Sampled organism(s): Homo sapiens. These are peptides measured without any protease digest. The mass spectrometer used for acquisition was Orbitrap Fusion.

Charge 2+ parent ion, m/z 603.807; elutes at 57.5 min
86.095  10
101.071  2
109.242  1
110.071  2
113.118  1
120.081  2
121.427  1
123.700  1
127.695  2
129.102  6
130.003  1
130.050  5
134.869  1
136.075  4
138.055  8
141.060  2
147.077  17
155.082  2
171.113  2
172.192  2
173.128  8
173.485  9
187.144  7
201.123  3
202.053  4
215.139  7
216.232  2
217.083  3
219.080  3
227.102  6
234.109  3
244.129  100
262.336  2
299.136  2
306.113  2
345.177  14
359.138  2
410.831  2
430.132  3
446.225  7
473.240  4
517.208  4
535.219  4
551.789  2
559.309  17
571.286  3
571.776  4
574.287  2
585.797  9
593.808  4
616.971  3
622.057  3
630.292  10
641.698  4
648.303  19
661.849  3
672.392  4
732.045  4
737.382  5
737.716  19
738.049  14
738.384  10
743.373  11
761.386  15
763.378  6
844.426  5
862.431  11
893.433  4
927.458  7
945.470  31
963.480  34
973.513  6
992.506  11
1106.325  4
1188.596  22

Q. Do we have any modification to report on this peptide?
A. Yes, record oxidation on M2.

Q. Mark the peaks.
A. y1 (147.077); y2 (244.129); y3 (345.177); y4 (446.225); y5 (559.309); y6 (672.392); b2 (219.080); b3 (306.113); b6 (535.219); b7 (648.303); b8 (761.386); b9 (862.431); b10 (963.480); y1-NH3 (130.050); y2-NH3 (227.102); b2-CH4SO (155.082); b4-H2O (359.138); b6-H2O (517.208); b7-H2O (630.292); b8-H2O (743.373); b9-H2O (844.426); b10-H2O (945.470); internal-TL-CO (187.144); internal-TL (215.139); imm L/I (86.095); imm Q (101.071)

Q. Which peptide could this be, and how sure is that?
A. AM[Oxidation]SAGTLLTTPQ
Probability correct: 99%

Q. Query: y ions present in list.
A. y1, y2, y3, y4, y5 and y6.

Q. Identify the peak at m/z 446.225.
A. Ion: y4. m/z: 446.225. Corresponds to the last 4 residues (TTPQ), charge 1+.